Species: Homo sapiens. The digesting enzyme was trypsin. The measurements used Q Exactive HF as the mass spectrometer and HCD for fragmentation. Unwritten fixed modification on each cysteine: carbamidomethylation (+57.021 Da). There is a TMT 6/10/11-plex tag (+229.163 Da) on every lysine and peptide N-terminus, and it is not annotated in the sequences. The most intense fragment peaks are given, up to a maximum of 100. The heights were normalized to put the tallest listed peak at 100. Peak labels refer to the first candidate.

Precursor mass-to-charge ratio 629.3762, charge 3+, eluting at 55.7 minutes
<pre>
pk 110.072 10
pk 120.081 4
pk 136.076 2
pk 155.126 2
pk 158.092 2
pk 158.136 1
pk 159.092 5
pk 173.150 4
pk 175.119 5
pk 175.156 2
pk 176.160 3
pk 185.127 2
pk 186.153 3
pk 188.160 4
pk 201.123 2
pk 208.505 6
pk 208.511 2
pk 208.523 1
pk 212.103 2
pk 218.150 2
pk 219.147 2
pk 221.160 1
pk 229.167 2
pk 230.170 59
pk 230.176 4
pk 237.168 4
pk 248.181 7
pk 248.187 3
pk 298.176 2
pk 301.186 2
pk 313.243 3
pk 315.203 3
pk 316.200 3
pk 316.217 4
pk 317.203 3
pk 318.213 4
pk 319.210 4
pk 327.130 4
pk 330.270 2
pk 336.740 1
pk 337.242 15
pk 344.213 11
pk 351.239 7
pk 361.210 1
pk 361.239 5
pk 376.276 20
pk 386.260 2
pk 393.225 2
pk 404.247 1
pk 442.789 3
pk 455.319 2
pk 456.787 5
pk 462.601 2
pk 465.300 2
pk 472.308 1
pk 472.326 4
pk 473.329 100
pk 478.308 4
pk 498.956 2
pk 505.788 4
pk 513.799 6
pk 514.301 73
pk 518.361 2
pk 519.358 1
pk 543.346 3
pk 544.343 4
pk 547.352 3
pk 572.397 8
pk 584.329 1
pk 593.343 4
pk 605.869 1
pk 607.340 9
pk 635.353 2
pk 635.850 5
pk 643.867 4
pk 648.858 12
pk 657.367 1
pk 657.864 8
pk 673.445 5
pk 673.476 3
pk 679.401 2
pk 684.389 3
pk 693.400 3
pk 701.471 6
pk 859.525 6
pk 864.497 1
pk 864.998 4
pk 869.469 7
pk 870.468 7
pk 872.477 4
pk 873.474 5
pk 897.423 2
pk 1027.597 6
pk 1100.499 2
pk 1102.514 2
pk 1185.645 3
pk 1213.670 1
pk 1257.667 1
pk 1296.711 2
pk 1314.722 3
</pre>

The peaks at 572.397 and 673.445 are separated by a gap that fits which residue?
They sit 101.048 apart, and that matches threonine (T) (residue mass 101.048).

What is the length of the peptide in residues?
The peptide is 10 residues long.

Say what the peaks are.
376.276 is y1 +K; 473.329 is y2 +P; 237.168 is y2²⁺; 572.397 is y3 +V; 673.445 is y4 +T; 859.525 is y5 +W; 1185.645 is y8 +PND; 344.213 is b1 +N; 701.471 is b2 +K; 351.239 is b2²⁺; 456.787 is b4²⁺ +PN; 1027.597 is b5 +D; 514.301 is b5²⁺; 1213.670 is b6 +W; 607.340 is b6²⁺; 1314.722 is b7 +T; 657.864 is b7²⁺; 455.319 is y2-H2O; 505.788 is b5-NH3²⁺; 1296.711 is b7-H2O; 648.858 is b7-H2O²⁺; 316.217 is a1; 673.476 is a2; 201.123 is internal TV; 212.103 is internal PN; 298.176 is internal TVP; 327.130 is internal PND; 684.389 is internal KPND; 159.092 is imm. W; 230.170 is tag ion

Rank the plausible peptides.
NKPNDWTVPK (prob. 0.99)

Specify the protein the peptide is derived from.
D-glucuronyl C5-epimerase (GLCE, O94923), residues 245 to 254.

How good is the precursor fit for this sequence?
The error is +2.0 ppm relative to the theoretical m/z of 629.3749.

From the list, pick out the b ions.
b1, b2, b4, b5, b6 and b7.

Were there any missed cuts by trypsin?
Zero missed sites.